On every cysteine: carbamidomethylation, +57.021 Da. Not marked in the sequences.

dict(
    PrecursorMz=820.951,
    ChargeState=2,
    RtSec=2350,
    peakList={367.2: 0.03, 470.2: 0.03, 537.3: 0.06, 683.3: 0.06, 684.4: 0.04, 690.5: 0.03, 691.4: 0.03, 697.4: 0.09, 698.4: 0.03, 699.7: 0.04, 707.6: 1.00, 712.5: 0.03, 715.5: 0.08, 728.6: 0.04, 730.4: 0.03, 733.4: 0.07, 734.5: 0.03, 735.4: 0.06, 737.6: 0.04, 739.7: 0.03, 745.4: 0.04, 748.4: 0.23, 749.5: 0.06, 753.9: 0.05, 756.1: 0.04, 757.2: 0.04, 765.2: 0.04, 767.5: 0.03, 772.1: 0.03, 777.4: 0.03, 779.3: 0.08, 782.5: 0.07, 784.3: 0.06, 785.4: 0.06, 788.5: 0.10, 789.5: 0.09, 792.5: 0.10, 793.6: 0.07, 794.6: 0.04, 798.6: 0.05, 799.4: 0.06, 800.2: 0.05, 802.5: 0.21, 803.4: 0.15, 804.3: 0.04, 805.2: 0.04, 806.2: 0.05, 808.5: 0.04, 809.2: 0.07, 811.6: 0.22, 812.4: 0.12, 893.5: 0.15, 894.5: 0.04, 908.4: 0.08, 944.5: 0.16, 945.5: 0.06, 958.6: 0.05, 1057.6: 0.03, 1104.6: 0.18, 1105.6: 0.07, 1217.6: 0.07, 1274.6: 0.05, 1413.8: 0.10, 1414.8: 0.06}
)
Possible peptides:
1. VQPVCLPVPGARPPPG - 98%
Formula: C74H121N21O19S; Matched intensity: 42%; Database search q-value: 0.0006; Measured neutral mass: 1639.887 Da; Residues the ladder does not order: V1-Q2, P3-V4, P7-V8, P9-R12, P13-G16
Matched peaks: {"y4": 367.2, "b6": 697.4, "b6 M+1": 698.4, "y14++": 707.6, "y8-H2O": 730.4, "y8": 748.4, "y8 M+1": 749.5, "b7-NH3": 777.4, "b8": 893.5, "b8 M+1": 894.5, "y10": 944.5, "y10 M+1": 945.5, "y11": 1057.6, "y12": 1217.6, "b12": 1274.6, "y14": 1413.8, "y14 M+1": 1414.8}

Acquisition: The sample: run type: standard; material: synthetic tryptic peptide pool. How were the spectra acquired? On Orbitrap Fusion ETD, using CID. MS2 resolution: low (0.5 m/z tolerance). No biological sample was used; the peptides were synthesised.